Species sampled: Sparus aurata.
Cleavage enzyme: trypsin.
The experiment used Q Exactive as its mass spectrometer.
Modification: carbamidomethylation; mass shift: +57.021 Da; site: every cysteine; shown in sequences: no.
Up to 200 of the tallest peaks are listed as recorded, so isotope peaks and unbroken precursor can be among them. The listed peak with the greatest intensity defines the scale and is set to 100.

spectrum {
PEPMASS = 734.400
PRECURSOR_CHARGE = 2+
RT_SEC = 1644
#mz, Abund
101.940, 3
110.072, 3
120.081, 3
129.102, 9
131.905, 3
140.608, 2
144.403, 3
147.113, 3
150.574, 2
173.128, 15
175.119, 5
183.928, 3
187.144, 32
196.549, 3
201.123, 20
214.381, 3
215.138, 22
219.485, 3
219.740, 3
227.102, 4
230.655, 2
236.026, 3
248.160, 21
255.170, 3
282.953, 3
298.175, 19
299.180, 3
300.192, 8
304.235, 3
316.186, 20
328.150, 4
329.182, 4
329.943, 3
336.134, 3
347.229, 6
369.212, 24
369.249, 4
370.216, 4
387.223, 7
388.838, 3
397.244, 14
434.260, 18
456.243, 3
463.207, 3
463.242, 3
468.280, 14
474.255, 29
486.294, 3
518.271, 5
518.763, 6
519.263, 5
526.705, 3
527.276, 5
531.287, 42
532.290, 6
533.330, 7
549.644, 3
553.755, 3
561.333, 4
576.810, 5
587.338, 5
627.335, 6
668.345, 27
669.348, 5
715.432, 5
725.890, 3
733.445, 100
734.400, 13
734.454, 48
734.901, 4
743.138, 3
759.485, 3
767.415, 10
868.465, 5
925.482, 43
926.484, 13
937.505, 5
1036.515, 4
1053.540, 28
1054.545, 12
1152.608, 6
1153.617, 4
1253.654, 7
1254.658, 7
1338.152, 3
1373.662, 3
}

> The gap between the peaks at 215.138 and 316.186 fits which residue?
The spacing comes out at 101.048. That corresponds to threonine (T), residue mass 101.048.

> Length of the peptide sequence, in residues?
Its length is 14 residues.

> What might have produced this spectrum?
TITVQGTVHPSATR [99%]

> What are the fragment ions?
175.119 -> y1, 531.287 -> y5, 668.345 -> y6, 767.415 -> y7, 868.465 -> y8, 925.482 -> y9, 463.242 -> y9 2+, 1053.540 -> y10, 527.276 -> y10 2+, 1152.608 -> y11, 576.810 -> y11 2+, 1253.654 -> y12, 627.335 -> y12 2+, 215.138 -> b2, 316.186 -> b3, 937.505 -> b9, 1036.515 -> y10-NH3, 518.271 -> y10-H2O 2+, 518.763 -> y10-NH3 2+, 298.175 -> b3-H2O, 397.244 -> b4-H2O, 187.144 -> a2, 725.890 -> precursor-NH3 2+, 734.400 -> precursor 2+, 173.128 -> internal TV-CO, 201.123 -> internal TV, 329.182 -> internal TVQ, 110.072 -> Imm-H, 299.180 -> b3-H2O isotope, 519.263 -> y10-NH3 2+ isotope, 532.290 -> y5 isotope, 669.348 -> y6 isotope, 734.901 -> precursor 2+ isotope, 926.484 -> y9 isotope, 1054.545 -> y10 isotope, 1153.617 -> y11 isotope, 1254.658 -> y12 isotope

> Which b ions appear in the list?
b2, b3 and b9.

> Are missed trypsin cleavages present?
It has none.

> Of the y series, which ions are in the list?
y1, y5, y6, y7, y8, y9, y10, y11 and y12.